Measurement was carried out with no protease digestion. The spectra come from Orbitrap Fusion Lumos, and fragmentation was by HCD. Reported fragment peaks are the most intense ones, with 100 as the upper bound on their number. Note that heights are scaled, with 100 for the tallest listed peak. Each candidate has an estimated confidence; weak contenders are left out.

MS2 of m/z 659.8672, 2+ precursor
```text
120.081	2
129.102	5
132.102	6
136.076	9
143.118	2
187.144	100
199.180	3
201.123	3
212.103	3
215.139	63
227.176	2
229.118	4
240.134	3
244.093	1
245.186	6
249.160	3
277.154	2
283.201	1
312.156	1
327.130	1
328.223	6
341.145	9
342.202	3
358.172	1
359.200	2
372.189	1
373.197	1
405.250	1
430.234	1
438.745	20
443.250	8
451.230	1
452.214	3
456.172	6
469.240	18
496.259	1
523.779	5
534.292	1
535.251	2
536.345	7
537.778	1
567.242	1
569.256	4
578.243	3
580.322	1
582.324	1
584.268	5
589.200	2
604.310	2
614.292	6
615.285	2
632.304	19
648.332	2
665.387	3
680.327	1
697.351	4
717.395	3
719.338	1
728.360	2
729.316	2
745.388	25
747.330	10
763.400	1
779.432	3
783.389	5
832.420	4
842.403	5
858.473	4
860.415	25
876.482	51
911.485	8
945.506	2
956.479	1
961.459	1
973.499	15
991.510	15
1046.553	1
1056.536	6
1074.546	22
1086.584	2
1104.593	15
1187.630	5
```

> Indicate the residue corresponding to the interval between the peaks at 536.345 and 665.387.
The separation is 129.042, consistent with glutamate (E) at residue mass 129.043.

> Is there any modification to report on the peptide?
No, nothing to report.

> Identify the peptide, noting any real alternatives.
TLLDPNEKYLL, very strong, 99%

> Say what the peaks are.
y1 132.102
y2 245.186
y4 536.345
y5 665.387
y6 779.432
y7 876.482
y7++ 438.745
y8 991.510
y8++ 496.259
y9 1104.593
b2 215.139
b3 328.223
b4 443.250
b7 783.389
b8 911.485
b9 1074.546
b9++ 537.778
b10 1187.630
y2-H2O 227.176
y7-H2O 858.473
y7-NH3++ 430.234
y8-H2O 973.499
y9-H2O 1086.584
b9-H2O 1056.536
a2 187.144
a9 1046.553
int LD-CO 201.123
int PN 212.103
int LD 229.118
int NE 244.093
int YL-CO 249.160
int YL 277.154
int DPN 327.130
int PNE 341.145
int LLD 342.202
int NEK 372.189
int KYL 405.250
int DPNE 456.172
int PNEK 469.240
int EKYL 534.292
int NEKY 535.251
int PNEKY 632.304
int PNEKYL 745.388
Imm-Y 136.076

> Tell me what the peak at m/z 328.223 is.
The peak at m/z 328.223 is assigned to b3, which represents the first 3 residues (TLL), charge 1+.

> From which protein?
NADH-cytochrome b5 reductase 1 (CYB5R1, Q9UHQ9), residues 39 to 49.

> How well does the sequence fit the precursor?
Theoretical m/z = 659.8663, thus error = +1.4 ppm.